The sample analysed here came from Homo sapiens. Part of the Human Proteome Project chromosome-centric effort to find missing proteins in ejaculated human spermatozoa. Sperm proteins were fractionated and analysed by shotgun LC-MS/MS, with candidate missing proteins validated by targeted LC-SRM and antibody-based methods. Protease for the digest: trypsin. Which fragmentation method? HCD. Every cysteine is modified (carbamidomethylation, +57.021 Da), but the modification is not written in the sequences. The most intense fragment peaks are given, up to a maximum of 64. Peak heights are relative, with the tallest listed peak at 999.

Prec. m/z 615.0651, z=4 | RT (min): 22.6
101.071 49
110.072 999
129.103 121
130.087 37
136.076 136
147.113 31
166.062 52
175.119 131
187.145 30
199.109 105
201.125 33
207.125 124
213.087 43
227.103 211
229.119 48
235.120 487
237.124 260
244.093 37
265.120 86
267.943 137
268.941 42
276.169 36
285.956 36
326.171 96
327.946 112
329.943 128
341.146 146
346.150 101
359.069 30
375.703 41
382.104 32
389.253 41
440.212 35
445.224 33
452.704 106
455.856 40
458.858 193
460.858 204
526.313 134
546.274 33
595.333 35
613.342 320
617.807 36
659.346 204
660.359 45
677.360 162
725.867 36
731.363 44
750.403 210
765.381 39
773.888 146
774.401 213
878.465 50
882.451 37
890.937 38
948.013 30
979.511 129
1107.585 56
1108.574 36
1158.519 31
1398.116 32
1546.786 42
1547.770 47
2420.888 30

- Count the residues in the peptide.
  It contains 21 residues.

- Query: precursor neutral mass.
  Multiplying (m/z − 1.00728) by 4 gives a neutral mass of 2456.231 Da.

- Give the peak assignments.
  175.12,y(1)
276.17,y(2)
389.25,y(3)
526.31,y(4)
613.34,y(5)
750.40,y(6)
375.70,y(6)(2+)
878.47,y(7)
979.51,y(8)
1107.59,y(9)
1546.79,y(13)
773.89,y(13)(2+)
890.94,y(15)(2+)
235.12,b(2)
677.36,b(6)
774.40,b(7)
595.33,y(5)-18
765.38,y(13)-17(2+)
346.15,b(3)-18
445.22,b(4)-18
546.27,b(5)-18
659.35,b(6)-18
617.81,b(11)-17(2+)
731.36,b(13)-17(2+)
207.13,a(2)
199.11,int(PE-28)
201.13,int(VT)
213.09,int(PD)
227.10,int(PE)
229.12,int(EV)
244.09,int(DQ)
326.17,int(PEV)
341.15,int(PDQ)
440.21,int(PDQV)
101.07,imm(Q)
110.07,imm(H)

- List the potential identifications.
  HPEVTLPHPDQVQTQHSHLTR
Est. probability: 0.99
Alternatives: nothing close